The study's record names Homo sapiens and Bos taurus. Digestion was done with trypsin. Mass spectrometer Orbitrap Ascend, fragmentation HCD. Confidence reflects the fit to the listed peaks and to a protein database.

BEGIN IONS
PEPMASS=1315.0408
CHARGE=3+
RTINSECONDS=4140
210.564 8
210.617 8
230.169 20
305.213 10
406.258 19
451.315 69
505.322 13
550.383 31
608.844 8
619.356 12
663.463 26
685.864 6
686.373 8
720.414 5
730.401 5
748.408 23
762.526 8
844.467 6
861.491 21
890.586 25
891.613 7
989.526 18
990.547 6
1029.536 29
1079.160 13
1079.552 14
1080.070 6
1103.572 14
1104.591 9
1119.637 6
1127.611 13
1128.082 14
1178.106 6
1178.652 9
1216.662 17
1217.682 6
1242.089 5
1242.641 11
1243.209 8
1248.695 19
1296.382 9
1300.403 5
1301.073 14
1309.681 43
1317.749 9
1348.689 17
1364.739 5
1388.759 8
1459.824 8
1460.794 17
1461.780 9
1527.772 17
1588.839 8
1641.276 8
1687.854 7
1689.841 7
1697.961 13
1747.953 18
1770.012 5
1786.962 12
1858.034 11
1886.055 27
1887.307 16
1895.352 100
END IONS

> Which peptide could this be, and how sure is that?
(tmtpro)-TVNELQNLTAAEVVVPRDQTPDENDQVIVK(tmtpro), probability 99%

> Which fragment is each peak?
451.315 = y1 +K(tmtpro), 550.383 = y2 +V, 663.463 = y3 +I, 762.526 = y4 +V, 890.586 = y5 +Q, 1119.637 = y7 +ND, 1248.695 = y8 +E, 1460.794 = y10 +PD, 1029.536 = y15(2+), 1242.641 = y19(2+), 406.258 = b1 +(tmtpro)-T, 505.322 = b2 +V, 619.356 = b3 +N, 748.408 = b4 +E, 861.491 = b5 +L, 1103.572 = b7 +QN, 1216.662 = b8 +L, 1388.759 = b10 +TA, 1459.824 = b11 +A, 1588.839 = b12 +E, 1786.962 = b14 +VV, 1886.055 = b15 +V, 1127.611 = b18(2+) +PRD, 730.401 = b4-H2O, 844.467 = b5-NH3, 720.414 = a4, 1858.034 = a15, 305.213 = cleaved tag

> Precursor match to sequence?
Theory gives m/z 1315.0471; the error is then -4.8 ppm.

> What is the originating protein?
Insulin-like growth factor 2 mRNA-binding protein 1 (IGF2BP1, Q9NZI8, Homo sapiens), residues 509 to 538 (other genes whose proteins hold it: 1).